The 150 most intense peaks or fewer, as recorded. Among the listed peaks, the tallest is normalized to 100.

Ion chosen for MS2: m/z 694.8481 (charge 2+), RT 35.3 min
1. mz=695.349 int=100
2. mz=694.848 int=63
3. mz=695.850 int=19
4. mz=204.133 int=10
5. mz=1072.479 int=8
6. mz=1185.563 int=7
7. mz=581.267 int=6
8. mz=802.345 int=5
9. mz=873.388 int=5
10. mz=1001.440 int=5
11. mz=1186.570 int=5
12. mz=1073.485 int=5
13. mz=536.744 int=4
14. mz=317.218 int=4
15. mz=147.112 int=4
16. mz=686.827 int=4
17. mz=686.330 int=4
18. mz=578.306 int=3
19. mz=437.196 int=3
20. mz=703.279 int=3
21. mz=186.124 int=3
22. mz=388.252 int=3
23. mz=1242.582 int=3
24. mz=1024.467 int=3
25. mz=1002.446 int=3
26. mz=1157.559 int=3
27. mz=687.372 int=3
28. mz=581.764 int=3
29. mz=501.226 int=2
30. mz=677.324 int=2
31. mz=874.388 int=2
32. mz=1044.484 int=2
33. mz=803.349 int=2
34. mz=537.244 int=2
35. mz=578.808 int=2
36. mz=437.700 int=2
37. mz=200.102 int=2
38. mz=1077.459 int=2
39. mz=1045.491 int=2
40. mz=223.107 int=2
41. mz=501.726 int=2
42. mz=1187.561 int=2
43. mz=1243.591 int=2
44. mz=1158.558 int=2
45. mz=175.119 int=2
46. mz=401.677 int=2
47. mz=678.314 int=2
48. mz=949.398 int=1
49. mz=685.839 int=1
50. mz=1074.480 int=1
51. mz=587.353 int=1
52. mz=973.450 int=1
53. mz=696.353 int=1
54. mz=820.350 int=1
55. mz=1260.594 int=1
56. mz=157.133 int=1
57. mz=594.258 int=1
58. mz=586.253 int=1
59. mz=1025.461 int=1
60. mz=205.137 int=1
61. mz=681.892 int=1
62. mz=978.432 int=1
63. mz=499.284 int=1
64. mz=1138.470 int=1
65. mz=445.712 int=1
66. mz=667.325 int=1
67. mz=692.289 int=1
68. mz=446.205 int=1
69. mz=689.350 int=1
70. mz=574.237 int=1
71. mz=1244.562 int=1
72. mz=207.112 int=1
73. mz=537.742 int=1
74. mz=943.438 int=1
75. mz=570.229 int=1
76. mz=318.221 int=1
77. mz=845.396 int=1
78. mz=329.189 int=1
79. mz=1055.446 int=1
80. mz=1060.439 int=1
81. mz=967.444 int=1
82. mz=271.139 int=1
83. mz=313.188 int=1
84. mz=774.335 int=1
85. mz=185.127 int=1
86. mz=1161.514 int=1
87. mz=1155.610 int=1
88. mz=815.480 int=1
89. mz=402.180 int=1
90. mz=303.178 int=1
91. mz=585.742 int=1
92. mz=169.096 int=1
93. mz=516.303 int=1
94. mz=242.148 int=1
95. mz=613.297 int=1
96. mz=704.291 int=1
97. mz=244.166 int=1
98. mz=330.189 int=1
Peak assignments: p++ 13C (695.349); p++ (694.848); p++ 13C2 (695.850); y2 (204.133); b9 (1072.479); b10 (1185.563); b6 (802.345); b7 (873.388); b8 (1001.440); b10 13C (1186.570); b9 13C (1073.485); b9++ (536.744); y3 (317.218); y1 (147.112); p-NH3++ 13C (686.827); p-NH3++ (686.330); b7++ (437.196); b5 (703.279); y2-H2O (186.124); y4 (388.252); b11 (1242.582); b8 13C (1002.446); b8++ (501.226); b7 13C (874.388); a9 (1044.484); b6 13C (803.349); b9++ 13C (537.244); b7++ 13C (437.700); internal AQ (200.102); a9 13C (1045.491); b8++ 13C (501.726); b11 13C (1243.591); b6++ (401.677); p-H2O++ (685.839); b9 13C2 (1074.480); y6 (587.353); a8 (973.450); p++ 13C3 (696.353); internal AL-CO (157.133); y2 13C (205.137); y5-NH3 (499.284); b4 (574.237); b9++ 13C2 (537.742); y3 13C (318.221); b9-NH3 (1055.446); internal AQA (271.139); internal QAL (313.188); internal AL (185.127); b6++ 13C (402.180); internal ALG (242.148)
Matches:
- RQC(cam)EEVAQALGK | 99%
Error: -4.4 ppm
Explained intensity: 83%
Order not shown by the fragments: R1-E4

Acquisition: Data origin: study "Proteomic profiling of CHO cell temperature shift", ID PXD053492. Taxonomy: Cricetulus griseus. Protein digestion was performed with trypsin. Acquisition: HCD on Orbitrap Eclipse.